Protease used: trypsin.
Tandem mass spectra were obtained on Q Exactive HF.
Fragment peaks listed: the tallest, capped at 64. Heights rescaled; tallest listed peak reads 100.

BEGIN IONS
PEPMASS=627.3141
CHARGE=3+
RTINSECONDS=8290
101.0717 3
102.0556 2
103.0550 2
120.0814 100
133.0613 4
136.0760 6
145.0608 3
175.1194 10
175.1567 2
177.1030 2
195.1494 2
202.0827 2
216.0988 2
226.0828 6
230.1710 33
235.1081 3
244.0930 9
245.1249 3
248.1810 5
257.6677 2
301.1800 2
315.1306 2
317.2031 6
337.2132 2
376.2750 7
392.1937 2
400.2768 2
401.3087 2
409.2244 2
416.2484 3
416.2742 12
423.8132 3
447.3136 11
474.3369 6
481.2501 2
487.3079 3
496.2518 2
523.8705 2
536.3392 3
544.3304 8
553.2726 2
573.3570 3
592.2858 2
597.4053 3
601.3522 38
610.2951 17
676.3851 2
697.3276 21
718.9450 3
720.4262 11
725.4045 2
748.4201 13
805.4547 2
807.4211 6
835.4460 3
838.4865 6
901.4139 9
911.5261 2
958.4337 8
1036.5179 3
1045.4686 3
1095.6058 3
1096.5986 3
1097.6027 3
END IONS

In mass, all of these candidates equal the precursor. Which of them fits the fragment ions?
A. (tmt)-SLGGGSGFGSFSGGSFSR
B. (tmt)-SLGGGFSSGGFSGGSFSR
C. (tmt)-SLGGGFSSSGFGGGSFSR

(tmt)-SLGGGFSSGGFSGGSFSR (B). Matched b and y ions by option: 11 for A, 16 for B and 13 for C.

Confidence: 99%
Marked peaks: 120.0814 = Imm-F, 145.0608 = internal SG, 175.1194 = y1, 202.0827 = internal SGG, 230.1710 = cleaved tag, 235.1081 = internal FS, 245.1249 = y2-NH3, 317.2031 = b1, 392.1937 = y3-NH3, 409.2244 = y3, 487.3079 = b3, 496.2518 = y4, 544.3304 = b4, 553.2726 = y5, 573.3570 = a5, 592.2858 = y6-H2O, 601.3522 = b5, 610.2951 = y6, 697.3276 = y7, 720.4262 = a6, 748.4201 = b6, 835.4460 = b7, 901.4139 = y9, 958.4337 = y10, 1036.5179 = b10, 1045.4686 = y11